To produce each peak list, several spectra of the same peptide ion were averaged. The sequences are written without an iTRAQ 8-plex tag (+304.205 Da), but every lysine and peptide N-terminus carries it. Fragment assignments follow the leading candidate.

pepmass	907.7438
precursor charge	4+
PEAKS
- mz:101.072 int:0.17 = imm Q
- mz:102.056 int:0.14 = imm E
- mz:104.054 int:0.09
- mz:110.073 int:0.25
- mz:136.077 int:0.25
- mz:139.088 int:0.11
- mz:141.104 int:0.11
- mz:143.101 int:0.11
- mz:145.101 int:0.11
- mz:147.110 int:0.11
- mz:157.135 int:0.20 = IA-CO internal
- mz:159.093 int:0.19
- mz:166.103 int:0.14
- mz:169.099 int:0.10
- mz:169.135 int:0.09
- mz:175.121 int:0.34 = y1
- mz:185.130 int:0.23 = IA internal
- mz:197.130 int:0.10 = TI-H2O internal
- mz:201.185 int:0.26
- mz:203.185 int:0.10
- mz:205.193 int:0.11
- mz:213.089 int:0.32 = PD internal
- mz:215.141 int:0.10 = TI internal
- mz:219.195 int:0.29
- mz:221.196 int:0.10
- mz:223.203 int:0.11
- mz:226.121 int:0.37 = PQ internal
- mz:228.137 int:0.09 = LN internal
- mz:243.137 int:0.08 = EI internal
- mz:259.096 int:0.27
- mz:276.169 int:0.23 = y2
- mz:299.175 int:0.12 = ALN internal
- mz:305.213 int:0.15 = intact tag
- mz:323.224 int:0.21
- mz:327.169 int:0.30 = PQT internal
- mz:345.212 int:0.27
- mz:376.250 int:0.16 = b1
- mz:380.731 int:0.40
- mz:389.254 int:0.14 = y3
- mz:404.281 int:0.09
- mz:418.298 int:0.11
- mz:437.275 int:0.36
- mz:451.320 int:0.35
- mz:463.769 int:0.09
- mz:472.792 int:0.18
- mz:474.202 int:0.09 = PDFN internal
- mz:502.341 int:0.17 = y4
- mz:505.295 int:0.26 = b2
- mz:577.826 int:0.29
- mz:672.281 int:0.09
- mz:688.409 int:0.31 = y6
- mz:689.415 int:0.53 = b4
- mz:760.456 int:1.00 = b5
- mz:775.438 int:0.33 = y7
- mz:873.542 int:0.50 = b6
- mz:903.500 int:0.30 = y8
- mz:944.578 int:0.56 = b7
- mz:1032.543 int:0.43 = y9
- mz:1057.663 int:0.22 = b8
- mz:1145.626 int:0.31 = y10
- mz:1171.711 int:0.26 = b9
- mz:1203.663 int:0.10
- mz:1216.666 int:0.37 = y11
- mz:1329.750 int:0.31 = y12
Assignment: AEIAAIALNPQTPDFNNTILALEQSGELLTR [99%]
Modified residues: only the fixed ones; Order not shown by the fragments: I3-A4, P10-I19, G26-E27

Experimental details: In terms of species, the sample is from Escherichia coli. The peptide ions were fragmented by HCD.